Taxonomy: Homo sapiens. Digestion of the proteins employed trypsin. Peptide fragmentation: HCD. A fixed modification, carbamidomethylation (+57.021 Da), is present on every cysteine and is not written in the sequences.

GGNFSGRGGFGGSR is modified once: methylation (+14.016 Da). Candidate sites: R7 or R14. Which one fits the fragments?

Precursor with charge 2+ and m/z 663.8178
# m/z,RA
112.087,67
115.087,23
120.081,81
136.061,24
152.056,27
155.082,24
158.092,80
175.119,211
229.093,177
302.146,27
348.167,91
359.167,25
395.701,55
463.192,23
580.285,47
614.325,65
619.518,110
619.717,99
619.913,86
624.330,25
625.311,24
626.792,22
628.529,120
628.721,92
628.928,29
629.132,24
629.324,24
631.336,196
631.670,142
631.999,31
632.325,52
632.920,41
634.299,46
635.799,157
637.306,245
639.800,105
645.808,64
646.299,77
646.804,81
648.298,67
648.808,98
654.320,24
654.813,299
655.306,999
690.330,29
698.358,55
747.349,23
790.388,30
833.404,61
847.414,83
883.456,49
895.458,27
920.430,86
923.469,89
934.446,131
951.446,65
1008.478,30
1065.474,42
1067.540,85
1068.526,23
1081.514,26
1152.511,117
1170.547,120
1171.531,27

Placement on R7 fits y(1)+ at 175.119, y(7)+ at 637.306 and b(13)+ at 1152.511; placement on R14 does not. The modified site is R7, giving GGNFSGR(me)GGFGGSR.

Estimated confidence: 99%
Peak assignments:
m/z 112.087: imm R-NH3
m/z 120.081: imm F
m/z 158.092: y(1)-NH3+
m/z 175.119: y(1)+
m/z 229.093: b(3)+
m/z 302.146: y(3)-NH3+
m/z 359.167: y(4)-NH3+
m/z 395.701: y(8)-NH3++
m/z 463.192: b(5)+
m/z 580.285: y(6)+
m/z 626.792: y(13)-NH3++
m/z 637.306: y(7)+
m/z 654.813: prec-H2O++
m/z 655.306: prec-NH3++
m/z 690.330: b(7)+
m/z 747.349: b(8)+
m/z 790.388: y(8)-NH3+
m/z 847.414: y(9)-NH3+
m/z 934.446: y(10)-NH3+
m/z 951.446: b(10)+
m/z 1008.478: b(11)+
m/z 1065.474: b(12)+
m/z 1081.514: y(11)-NH3+
m/z 1152.511: b(13)+